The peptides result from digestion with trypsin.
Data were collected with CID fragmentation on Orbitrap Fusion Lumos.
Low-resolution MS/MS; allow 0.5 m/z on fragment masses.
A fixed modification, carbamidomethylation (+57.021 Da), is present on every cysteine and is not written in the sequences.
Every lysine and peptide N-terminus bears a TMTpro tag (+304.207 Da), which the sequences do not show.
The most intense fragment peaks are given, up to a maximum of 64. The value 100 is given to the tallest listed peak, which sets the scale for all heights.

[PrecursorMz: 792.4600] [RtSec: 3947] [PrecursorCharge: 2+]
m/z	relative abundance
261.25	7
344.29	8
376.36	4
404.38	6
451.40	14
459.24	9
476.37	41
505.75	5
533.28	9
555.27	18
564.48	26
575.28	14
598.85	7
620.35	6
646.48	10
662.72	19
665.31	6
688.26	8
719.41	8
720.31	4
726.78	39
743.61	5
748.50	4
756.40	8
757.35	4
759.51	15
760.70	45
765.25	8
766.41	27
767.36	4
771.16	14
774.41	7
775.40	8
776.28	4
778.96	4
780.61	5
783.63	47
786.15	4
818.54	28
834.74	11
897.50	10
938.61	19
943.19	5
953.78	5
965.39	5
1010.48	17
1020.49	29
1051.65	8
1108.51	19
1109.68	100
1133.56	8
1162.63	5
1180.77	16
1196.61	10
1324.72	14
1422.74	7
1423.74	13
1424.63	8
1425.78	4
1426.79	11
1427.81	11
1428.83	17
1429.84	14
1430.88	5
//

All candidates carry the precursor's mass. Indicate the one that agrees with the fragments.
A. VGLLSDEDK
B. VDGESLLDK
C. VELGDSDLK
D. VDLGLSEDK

C. Matched b and y ions stand at 8 for A, 5 for B, 12 for C and 6 for D.

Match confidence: almost certain, 99%
Explained peaks:
mz,ion
376.36,a(1)
404.38,b(1)
451.40,y(1)
533.28,b(2)
564.48,y(2)
646.48,b(3)
748.50,y(4)-H2O
766.41,y(4)
767.36,y(4) 13C
783.63,precursor-H2O^2
818.54,b(5)
938.61,y(6)
1020.49,b(7)
1051.65,y(7)
1133.56,b(8)
1162.63,y(8)-H2O
1180.77,y(8)